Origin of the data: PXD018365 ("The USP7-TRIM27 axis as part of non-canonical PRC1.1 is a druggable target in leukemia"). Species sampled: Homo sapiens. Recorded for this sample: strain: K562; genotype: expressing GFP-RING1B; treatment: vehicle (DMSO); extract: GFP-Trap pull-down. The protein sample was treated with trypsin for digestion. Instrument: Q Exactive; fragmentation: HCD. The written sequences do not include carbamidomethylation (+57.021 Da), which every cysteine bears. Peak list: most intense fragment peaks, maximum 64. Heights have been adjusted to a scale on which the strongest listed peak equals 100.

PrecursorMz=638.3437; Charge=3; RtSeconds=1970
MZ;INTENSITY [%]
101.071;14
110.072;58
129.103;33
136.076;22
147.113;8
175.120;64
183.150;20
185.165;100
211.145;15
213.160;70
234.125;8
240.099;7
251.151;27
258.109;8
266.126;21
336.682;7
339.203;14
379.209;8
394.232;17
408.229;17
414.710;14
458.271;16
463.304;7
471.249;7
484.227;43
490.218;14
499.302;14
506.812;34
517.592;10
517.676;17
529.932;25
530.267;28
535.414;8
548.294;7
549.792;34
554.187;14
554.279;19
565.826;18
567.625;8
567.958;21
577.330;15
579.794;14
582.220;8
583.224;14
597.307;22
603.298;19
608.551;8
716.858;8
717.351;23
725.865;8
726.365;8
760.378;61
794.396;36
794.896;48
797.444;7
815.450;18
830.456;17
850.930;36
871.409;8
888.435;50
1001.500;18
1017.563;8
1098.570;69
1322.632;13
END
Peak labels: imm. Q = 101.07, imm. H = 110.07, imm. Y = 136.08, y1 = 175.12, internal PL-28 = 183.15, a2 = 185.17, internal PL = 211.15, b2 = 213.16, internal IH = 251.15, internal HQ = 266.13, internal PLQ = 339.20, internal IHQ = 379.21, b7^2+ = 408.23, b4 = 463.30, y4 = 484.23, internal HQSH = 490.22, y13^3+ = 529.93, y13^3+ 13C = 530.27, y9^2+ = 549.79, y14^3+ = 567.63, b10^2+ = 577.33, y5 = 597.31, y12-18^2+ = 716.86, y12-17^2+ = 717.35, y12^2+ = 725.87, y12^2+ 13C = 726.37, y6 = 760.38, y13^2+ = 794.40, y13^2+ 13C = 794.90, b7-18 = 797.44, b7 = 815.45, y14^2+ = 850.93, y7-17 = 871.41, y7 = 888.44, y9 = 1098.57
Likeliest peptide: IVIHQSHPLQYIGHDR [99%]
PTMs: none; Mass error: +1.3 ppm; Intensity explained: 72%; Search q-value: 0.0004; Precursor neutral mass: 1912.009 Da; Order not shown by the fragments: I1-V2, Q5-H7, P8-L9, G13-D15